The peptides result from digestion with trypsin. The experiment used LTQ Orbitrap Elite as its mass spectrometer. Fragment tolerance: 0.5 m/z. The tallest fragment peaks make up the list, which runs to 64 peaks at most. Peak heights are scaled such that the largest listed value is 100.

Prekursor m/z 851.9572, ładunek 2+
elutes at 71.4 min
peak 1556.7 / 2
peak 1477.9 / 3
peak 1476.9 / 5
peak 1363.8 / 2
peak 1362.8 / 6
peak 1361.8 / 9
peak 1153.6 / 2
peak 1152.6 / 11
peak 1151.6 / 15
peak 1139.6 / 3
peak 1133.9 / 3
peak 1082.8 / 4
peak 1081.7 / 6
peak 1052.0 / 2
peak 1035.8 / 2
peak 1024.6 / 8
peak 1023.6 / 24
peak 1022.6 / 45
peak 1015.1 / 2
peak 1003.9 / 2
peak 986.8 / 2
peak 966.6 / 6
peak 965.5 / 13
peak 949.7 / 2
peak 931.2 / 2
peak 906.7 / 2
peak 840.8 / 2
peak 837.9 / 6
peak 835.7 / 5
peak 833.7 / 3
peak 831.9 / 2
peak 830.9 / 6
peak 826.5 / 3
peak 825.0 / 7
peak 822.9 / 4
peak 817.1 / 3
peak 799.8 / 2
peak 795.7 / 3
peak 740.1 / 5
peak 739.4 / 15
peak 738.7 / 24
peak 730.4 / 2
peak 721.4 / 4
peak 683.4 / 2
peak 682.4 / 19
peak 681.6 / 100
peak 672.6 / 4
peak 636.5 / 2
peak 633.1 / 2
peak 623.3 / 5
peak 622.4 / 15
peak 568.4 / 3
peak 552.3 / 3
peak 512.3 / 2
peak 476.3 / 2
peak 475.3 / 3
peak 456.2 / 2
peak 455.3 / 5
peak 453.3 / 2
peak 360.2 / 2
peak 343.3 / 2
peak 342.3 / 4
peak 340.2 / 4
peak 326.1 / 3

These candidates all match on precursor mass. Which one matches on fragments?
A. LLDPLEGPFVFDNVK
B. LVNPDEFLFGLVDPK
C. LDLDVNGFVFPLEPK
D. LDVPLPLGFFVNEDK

A
Matched b and y ions by option: 18 for A, 3 for B, 7 for C and 2 for D.

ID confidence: 0.99
Assigned peaks:
mz,ion
360.2,y3
475.3,y4
622.4,y5
721.4,y6
965.5,y8
1022.6,y9
1151.6,y10
1361.8,y12
1476.9,y13
739.4,y13^2+
795.7,y14^2+
552.3,b5
681.6,b6
835.7,b8
1081.7,b10
1556.7,b14
623.3,y5 13C
682.4,b6 13C
966.6,y8 13C
1023.6,y9 13C
1082.8,b10 13C
1152.6,y10 13C
1362.8,y12 13C
1477.9,y13 13C